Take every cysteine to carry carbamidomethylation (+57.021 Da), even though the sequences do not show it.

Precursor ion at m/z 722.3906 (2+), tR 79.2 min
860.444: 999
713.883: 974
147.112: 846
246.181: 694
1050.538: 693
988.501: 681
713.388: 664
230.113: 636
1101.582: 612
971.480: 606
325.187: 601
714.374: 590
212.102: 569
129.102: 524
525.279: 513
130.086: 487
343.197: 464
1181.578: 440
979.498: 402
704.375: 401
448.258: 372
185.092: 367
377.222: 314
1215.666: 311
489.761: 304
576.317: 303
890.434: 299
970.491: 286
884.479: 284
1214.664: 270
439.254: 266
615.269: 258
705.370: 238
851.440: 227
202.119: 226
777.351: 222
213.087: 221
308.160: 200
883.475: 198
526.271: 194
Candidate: QTLIQHFQAMVK
Certainty: confident
Alternative assignments: n/a
PTMs: none
Elemental formula: C65H106N18O17S
Monoisotopic mass: 1442.7704 Da
Share of listed intensity explained: 82%
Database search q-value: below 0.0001
Source protein: Amyloid beta precursor like protein 2 (APLP2, Q06481)
Position in protein: 428-439
Organism: Homo sapiens
Residues whose order the peaks leave open: Q1-T2, H6-F7
Peak labels:
- 129.102: y1-H2O
- 130.086: y1-NH3
- 147.112: y1
- 202.119: a2
- 212.102: b2-H2O
- 213.087: b2-NH3
- 230.113: b2
- 246.181: y2
- 325.187: b3-H2O
- 343.197: b3
- 377.222: y3
- 439.254: b4-NH3
- 448.258: y4
- 489.761: b8-H2O(2+)
- 525.279: b9-H2O(2+)
- 576.317: y5
- 704.375: b6-NH3
- 713.388: precursor-H2O(2+)
- 713.883: precursor-NH3(2+)
- 851.440: b7-NH3
- 860.444: y7
- 971.480: y8-NH3
- 979.498: b8-NH3
- 988.501: y8
- 1050.538: b9-NH3
- 1101.582: y9
- 1181.578: b10-NH3
- 1214.664: y10
- 1215.666: y10 M+1

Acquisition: The specimen is from Homo sapiens. Conditions of this sample: material: retinal pigment epithelium, organelle-enriched fraction; clinical group: early AMD (Minnesota Grading System stage 2). Peptides were produced with trypsin as the protease. Which instrument? Orbitrap Fusion Lumos.